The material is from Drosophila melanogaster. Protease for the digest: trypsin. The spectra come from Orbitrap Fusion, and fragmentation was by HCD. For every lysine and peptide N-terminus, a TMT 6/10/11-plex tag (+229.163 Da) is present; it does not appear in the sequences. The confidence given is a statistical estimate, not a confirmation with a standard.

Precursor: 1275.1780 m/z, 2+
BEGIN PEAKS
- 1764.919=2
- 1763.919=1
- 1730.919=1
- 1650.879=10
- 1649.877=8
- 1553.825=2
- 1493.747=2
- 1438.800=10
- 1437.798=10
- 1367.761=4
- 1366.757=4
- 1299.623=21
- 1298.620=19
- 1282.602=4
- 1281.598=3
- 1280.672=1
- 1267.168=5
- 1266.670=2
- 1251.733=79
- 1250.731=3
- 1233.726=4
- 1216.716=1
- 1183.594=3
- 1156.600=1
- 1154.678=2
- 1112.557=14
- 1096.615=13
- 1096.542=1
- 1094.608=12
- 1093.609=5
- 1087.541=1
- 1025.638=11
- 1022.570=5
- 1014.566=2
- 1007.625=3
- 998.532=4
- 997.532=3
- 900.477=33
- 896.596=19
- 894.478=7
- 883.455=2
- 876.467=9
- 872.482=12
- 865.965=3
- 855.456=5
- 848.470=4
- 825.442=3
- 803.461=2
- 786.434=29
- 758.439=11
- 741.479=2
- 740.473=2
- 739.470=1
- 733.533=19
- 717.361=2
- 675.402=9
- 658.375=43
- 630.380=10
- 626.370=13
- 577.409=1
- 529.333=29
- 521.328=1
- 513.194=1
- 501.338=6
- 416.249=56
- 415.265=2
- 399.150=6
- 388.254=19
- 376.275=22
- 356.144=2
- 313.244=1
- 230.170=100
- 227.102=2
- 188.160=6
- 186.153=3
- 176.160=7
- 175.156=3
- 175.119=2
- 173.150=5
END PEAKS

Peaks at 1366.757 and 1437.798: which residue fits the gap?
The spacing of 71.041 matches alanine (A), whose residue mass is 71.037.

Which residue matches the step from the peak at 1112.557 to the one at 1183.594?
The spacing comes out at 71.037. That corresponds to alanine (A), residue mass 71.037.

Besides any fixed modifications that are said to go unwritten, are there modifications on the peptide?
No.

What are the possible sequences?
{"WLEQNPDADPEEYKK": 0.99}

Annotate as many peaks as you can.
227.102 -> int. PE, 230.170 -> whole tag, 356.144 -> int. PEE, 376.275 -> y1, 388.254 -> a1, 399.150 -> int. PDAD, 416.249 -> b1, 501.338 -> a2, 521.328 -> int. YK, 529.333 -> b2, 630.380 -> a3, 658.375 -> b3, 733.533 -> y2, 758.439 -> a4, 786.434 -> b4, 825.442 -> y10^2, 872.482 -> a5, 876.467 -> int. PEEYK, 883.455 -> b5-17, 896.596 -> y3, 900.477 -> b5, 997.532 -> b6, 998.532 -> b6+i, 1007.625 -> y4-18, 1025.638 -> y4, 1087.541 -> b14^2, 1112.557 -> b7, 1154.678 -> y5, 1183.594 -> b8, 1233.726 -> y6-18, 1251.733 -> y6, 1266.670 -> precursor-17^2, 1267.168 -> precursor-17^2+i, 1281.598 -> b9-17, 1282.602 -> b9-17+i, 1298.620 -> b9, 1299.623 -> b9+i, 1366.757 -> y7, 1367.761 -> y7+i, 1437.798 -> y8, 1438.800 -> y8+i, 1649.877 -> y10, 1650.879 -> y10+i, 1763.919 -> y11